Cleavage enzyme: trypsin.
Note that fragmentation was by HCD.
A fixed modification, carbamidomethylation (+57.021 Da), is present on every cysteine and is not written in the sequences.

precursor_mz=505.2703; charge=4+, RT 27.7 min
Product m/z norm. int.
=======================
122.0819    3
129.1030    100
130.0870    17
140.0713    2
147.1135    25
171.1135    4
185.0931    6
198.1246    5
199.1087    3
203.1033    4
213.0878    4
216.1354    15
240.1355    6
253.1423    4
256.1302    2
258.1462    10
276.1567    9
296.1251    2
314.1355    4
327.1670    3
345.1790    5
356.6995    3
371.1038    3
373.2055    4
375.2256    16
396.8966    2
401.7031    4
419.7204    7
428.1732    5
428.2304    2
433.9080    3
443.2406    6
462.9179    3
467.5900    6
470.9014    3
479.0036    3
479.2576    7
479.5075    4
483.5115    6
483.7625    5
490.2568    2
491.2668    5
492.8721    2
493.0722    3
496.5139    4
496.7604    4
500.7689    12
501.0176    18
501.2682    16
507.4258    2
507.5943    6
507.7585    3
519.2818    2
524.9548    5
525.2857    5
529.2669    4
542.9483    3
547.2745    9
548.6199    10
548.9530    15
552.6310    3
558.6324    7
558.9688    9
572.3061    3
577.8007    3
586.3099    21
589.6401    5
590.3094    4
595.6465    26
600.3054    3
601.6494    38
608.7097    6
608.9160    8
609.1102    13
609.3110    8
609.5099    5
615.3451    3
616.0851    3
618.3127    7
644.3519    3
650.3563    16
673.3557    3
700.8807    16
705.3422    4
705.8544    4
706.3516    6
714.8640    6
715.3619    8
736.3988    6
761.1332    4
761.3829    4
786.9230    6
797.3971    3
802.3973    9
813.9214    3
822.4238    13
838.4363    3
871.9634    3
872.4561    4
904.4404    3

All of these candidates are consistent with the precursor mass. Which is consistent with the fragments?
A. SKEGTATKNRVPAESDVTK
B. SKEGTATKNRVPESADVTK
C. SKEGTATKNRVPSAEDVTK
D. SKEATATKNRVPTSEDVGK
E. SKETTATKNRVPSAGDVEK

Answer: E
Matched ions (b and y): 6 for A, 6 for B, 6 for C, 10 for D and 27 for E.

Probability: 99%
Fragment matches: 147.1135 (y1); 276.1567 (y2); 375.2256 (y3); 490.2568 (y4); 705.3422 (y7); 802.3973 (y8); 401.7031 (y8²⁺); 586.3099 (y11²⁺); 650.3563 (y12²⁺); 433.9080 (y12³⁺); 786.9230 (y15²⁺); 524.9548 (y15³⁺); 558.6324 (y16³⁺); 601.6494 (y17³⁺); 644.3519 (y18³⁺); 483.5115 (y18⁴⁺); 216.1354 (b2); 345.1790 (b3); 547.2745 (b5); 618.3127 (b6); 373.2055 (b10³⁺); 700.8807 (b13²⁺); 467.5900 (b13³⁺); 736.3988 (b14²⁺); 491.2668 (b14³⁺); 822.4238 (b16²⁺); 548.6199 (b16³⁺); 871.9634 (b17²⁺); 129.1030 (y1-H2O); 130.0870 (y1-NH3); 258.1462 (y2-H2O); 577.8007 (y11-NH3²⁺); 198.1246 (b2-H2O); 199.1087 (b2-NH3); 327.1670 (b3-H2O); 529.2669 (b5-H2O); 600.3054 (b6-H2O); 519.2818 (a5); 500.7689 (parent-H2O⁴⁺); 501.0176 (parent-NH3⁴⁺); 673.3557 (parent³⁺); 185.0931 (internal-PS); 203.1033 (internal-TT); 256.1302 (internal-PSA); 483.7625 (y18⁴⁺ 13C); 501.2682 (parent-NH3⁴⁺ 13C); 525.2857 (y15³⁺ 13C); 548.9530 (b16³⁺ 13C); 558.9688 (y16³⁺ 13C)